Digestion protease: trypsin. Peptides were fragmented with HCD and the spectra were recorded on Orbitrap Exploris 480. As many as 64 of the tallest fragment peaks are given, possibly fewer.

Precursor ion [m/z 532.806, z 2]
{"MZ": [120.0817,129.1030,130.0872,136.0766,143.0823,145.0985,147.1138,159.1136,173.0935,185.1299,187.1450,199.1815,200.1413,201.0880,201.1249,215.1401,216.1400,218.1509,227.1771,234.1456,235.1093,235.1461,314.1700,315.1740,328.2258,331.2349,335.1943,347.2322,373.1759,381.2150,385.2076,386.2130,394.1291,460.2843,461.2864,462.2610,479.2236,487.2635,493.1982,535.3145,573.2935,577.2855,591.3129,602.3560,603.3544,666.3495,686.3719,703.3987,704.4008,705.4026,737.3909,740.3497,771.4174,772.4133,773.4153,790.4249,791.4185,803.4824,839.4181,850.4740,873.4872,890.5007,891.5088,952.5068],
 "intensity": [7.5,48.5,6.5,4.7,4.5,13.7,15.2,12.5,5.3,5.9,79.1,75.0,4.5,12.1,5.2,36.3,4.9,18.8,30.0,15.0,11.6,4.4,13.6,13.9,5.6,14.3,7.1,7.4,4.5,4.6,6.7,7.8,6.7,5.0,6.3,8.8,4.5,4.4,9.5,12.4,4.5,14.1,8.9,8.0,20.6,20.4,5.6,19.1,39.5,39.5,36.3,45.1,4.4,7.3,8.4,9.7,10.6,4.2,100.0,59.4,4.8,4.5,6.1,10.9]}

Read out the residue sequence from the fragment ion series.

In neutral form, the 2+ precursor at m/z 532.806 has a mass of 1063.597 Da.

We read the y series from the C-terminus, starting from water plus a proton (19.018):
y1 147.1138: +128.0960 = K
y2 234.1456: +87.0318 = S
y3 335.1943: +101.0487 = T
y5 535.3145: +200.1202 = a gap that may be L/I + S, or T + V (this step gives no order)
y6 666.3495: +131.0350 = M
y7 737.3909: +71.0414 = A
y8 850.4740: +113.0831 = L/I
From the end of the y ladder to the whole peptide (MH+): 214.13 = a gap that may be L/I + T (this step gives no order)

The b series is read from the N-terminus and starts from a proton (1.007):
b2 215.1401: +214.1328 = a gap that may be L/I + T (this step gives no order)
b3 328.2258: +113.0857 = L/I

Reading, N- to C-terminus: [gap 214.1328]LAM[gap 200.1202]TSK (unresolved stretches are given as masses). L is written for L/I.

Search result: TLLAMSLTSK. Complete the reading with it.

Gap 214.1328 -> TL (214.132)
Gap 200.1202 -> SL (200.116)
Total: 1063.595 Da calculated, 1063.597 Da from the precursor.

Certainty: very high
Explained peaks:
y1-H2O: 129.1030
y1-NH3: 130.0872
y1: 147.1138
a2: 187.1450
b2: 215.1401
y2: 234.1456
b3: 328.2258
y3: 335.1943
y5: 535.3145
y6: 666.3495
y7: 737.3909
y8: 850.4740